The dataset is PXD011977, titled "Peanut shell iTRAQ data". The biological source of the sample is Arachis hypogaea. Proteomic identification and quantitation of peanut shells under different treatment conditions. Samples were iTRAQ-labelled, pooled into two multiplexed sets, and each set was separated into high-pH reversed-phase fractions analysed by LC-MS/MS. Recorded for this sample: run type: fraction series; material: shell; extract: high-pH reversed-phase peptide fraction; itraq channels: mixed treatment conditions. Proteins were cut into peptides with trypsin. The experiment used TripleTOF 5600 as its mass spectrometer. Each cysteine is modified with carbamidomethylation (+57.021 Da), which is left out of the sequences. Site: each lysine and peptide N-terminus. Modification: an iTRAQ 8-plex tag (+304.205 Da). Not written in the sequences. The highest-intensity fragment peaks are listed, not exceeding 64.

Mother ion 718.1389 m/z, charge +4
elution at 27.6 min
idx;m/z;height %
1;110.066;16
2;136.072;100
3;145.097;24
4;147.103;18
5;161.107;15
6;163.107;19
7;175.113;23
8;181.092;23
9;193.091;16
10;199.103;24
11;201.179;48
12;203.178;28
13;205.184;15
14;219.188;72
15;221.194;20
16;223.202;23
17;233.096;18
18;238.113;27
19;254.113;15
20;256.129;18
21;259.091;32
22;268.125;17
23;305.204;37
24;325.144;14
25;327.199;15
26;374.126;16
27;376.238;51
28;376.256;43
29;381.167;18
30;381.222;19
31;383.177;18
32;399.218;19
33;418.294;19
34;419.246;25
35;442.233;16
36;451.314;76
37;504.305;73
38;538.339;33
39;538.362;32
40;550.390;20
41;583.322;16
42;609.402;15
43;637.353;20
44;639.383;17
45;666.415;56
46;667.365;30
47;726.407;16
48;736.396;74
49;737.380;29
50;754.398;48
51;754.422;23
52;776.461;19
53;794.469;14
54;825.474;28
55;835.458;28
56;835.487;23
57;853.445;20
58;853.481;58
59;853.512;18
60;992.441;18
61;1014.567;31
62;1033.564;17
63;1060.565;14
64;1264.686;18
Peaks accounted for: 256.129 int(PSA), 376.256 b1, 442.233 int(PSAVS), 451.314 y1, 504.305 b2, 639.383 a3, 666.415 y4, 667.365 b3, 726.407 a4, 736.396 b4-H2O, 737.380 b4-NH3, 754.398 b4, 776.461 y5-H2O, 794.469 y5, 835.458 b5-H2O, 853.445 y14^2+, 853.481 b5, 1014.567 y7, 1033.564 b7-H2O
Possible identities:
- AQYSVPTISPSAVSYGYQGASK: highly likely, 90%
Mods: only the fixed ones
Molecular formula: C115[13C]14H201N31[15N]2O40
Calculated mass: 2868.5119 Da
Mass error: +5.1 ppm
Share of listed intensity explained: 38%
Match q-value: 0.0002
Observed mass: 2868.526 Da